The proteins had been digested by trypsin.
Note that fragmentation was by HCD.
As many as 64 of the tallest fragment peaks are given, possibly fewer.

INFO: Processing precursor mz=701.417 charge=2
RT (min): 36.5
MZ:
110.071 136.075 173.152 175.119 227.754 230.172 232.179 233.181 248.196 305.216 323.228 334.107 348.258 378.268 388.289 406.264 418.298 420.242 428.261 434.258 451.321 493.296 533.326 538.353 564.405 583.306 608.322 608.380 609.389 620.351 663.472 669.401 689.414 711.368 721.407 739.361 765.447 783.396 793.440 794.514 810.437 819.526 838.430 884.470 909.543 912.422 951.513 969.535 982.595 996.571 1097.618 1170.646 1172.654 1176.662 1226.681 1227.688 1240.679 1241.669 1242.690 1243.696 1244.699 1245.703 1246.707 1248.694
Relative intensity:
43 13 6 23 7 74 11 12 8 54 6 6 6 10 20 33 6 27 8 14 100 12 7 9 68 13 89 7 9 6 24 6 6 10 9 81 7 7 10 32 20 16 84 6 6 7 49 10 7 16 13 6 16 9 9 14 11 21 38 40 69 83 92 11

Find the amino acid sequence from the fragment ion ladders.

At charge 2+, a precursor m/z of 701.417 gives a neutral mass of 1400.819 Da.

With water plus a proton (19.018) as the starting point, the y ladder from the C-terminus reads:
y1 451.321: +432.303 = K(+304.21)
y2 564.405: +113.084 = L/I
y3 663.472: +99.067 = V
y4 794.514: +131.042 = M
y5 909.543: +115.029 = D
y6 996.571: +87.028 = S
MH+ minus the last y ion: 405.26 = T with the terminal +304.21

From the N-terminus, the b series, with one proton (1.007) as its origin:
b1 406.264: +405.257 = T with the terminal +304.21
b2 493.296: +87.032 = S
b3 608.322: +115.026 = D
b4 739.361: +131.039 = M
b5 838.430: +99.069 = V
b6 951.513: +113.083 = L/I
Remainder from the last b ion to MH+ minus water: 432.30 = K(+304.21)

The matching sequence is [TMTpro]-TSDMVLK[TMTpro], which has a calculated mass of 1400.819 Da. The ladders do not distinguish L from I.

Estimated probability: 0.99
Labelled peaks: [(305.216, "whole tag"), (334.107, "internal-SDM"), (378.268, "a1"), (406.264, "b1"), (451.321, "y1"), (493.296, "b2"), (564.405, "y2"), (608.322, "b3"), (663.472, "y3"), (711.368, "a4"), (739.361, "b4"), (794.514, "y4"), (810.437, "a5"), (838.430, "b5"), (909.543, "y5"), (951.513, "b6"), (996.571, "y6")]